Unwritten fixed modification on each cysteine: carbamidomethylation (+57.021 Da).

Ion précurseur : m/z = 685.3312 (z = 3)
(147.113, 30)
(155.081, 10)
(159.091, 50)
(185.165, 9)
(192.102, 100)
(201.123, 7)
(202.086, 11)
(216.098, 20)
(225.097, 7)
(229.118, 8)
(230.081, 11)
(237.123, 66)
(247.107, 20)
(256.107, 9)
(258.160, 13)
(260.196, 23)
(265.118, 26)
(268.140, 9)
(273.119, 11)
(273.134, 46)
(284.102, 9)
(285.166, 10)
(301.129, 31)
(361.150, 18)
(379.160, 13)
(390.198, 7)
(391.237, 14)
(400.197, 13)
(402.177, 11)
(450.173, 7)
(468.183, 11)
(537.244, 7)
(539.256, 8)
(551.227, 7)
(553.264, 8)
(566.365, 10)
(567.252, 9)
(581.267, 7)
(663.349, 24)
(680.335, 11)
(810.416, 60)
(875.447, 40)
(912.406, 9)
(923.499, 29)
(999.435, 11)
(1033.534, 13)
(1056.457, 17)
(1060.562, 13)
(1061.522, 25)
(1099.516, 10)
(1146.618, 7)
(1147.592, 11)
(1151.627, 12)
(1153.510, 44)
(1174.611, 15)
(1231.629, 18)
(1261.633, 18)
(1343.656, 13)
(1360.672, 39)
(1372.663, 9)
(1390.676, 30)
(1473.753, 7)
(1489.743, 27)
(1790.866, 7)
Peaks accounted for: 147.11 [y1] | 260.20 [y2] | 391.24 [y3] | 663.35 [y6] | 810.42 [y7] | 923.50 [y8] | 1060.56 [y9] | 1147.59 [y10] | 1261.63 [y11] | 1390.68 [y12] | 1489.74 [y13] | 265.12 [b2] | 379.16 [b3] | 1372.66 [y12-H2O] | 247.11 [b2-H2O] | 361.15 [b3-H2O] | 237.12 [a2] | 273.12 [internal SGQ] | 400.20 [internal NWV] | 402.18 [internal TNW] | 468.18 [internal ENSH] | 159.09 [imm. W]
Sequence: YTNWVENSHIFSGQMIK (99%)
Modified residues: none
Formula: C93H136N24O27S
Mass error: -0.5 ppm
Share of listed intensity explained: 44%
Bonds covered: 13 of 16
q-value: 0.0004
Organism: Plasmodium falciparum
Precursor neutral mass: 2052.972 Da

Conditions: The sample derives from Plasmodium falciparum 3D7. Co-immunoprecipitation of HA-tagged PfMed31 from P. falciparum 3D7 parasites; bound proteins analysed by LC-MS/MS on a Q Exactive. Recorded for this sample: strain: 3D7; genotype: PfMed31 HA-tagged; treatment: bait: PfMed31-HA. The proteins had been digested by trypsin. For these measurements the instrument was Q Exactive.